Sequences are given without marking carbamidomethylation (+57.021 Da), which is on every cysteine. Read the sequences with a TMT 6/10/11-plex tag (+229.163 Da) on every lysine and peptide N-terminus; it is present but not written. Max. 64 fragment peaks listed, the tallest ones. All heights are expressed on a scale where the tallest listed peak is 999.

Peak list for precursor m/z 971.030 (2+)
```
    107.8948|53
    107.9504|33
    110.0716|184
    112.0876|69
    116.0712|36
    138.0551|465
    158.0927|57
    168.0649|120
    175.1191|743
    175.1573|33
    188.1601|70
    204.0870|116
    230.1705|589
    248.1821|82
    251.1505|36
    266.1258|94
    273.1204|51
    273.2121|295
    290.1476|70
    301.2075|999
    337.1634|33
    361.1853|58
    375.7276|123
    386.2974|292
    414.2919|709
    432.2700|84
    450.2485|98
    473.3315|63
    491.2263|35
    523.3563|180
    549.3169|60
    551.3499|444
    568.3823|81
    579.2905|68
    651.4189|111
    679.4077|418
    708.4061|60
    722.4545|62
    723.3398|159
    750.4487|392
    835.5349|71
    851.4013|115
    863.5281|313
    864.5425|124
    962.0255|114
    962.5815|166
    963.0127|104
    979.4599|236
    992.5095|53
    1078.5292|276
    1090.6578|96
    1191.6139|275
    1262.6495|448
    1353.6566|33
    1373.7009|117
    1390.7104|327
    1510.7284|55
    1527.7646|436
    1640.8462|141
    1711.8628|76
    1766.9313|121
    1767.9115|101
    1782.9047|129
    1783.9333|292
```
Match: AIHQALVQQGSAFADR
Confidence: 0.99
PTMs: only the fixed ones
Formula: C82[13C]4H138N25[15N]O25
Share of listed intensity explained: 78%
Bonds covered: 13 of 15
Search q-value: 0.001
Protein match: Cytochrome P450 1B1 (CYP1B1, Q16678)
Organism: Homo sapiens
Fragment annotation:
m/z 110.0716: H immonium
m/z 112.0876: R-NH3 immonium
m/z 158.0927: y1-NH3
m/z 175.1191: y1
m/z 230.1705: intact tag
m/z 251.1505: int IH
m/z 266.1258: int HQ
m/z 273.1204: y2-NH3
m/z 273.2121: a1
m/z 290.1476: y2
m/z 301.2075: b1
m/z 337.1634: int HQA
m/z 361.1853: y3
m/z 386.2974: a2
m/z 414.2919: b2
m/z 450.2485: int IHQA
m/z 491.2263: y4-NH3
m/z 523.3563: a3
m/z 551.3499: b3
m/z 579.2905: y5
m/z 651.4189: a4
m/z 679.4077: b4
m/z 708.4061: b12-H2O++
m/z 722.4545: a5
m/z 723.3398: y7
m/z 750.4487: b5
m/z 835.5349: a6
m/z 851.4013: y8
m/z 863.5281: b6
m/z 962.0255: parent-H2O++
m/z 979.4599: y9
m/z 1078.5292: y10
m/z 1090.6578: b8
m/z 1191.6139: y11
m/z 1262.6495: y12
m/z 1390.7104: y13
m/z 1510.7284: y14-NH3
m/z 1527.7646: y14
m/z 1640.8462: y15
m/z 1766.9313: b15

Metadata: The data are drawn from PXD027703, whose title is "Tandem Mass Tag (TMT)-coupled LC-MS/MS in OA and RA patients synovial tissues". Species of origin: Homo sapiens. The sample: run type: fraction series; material: synovial tissue; mixed groups: rheumatoid arthritis pools and osteoarthritis pools; extract: high pH reversed-phase peptide fraction. The digestion used trypsin. Tandem mass spectra were obtained on Q Exactive by means of HCD fragmentation.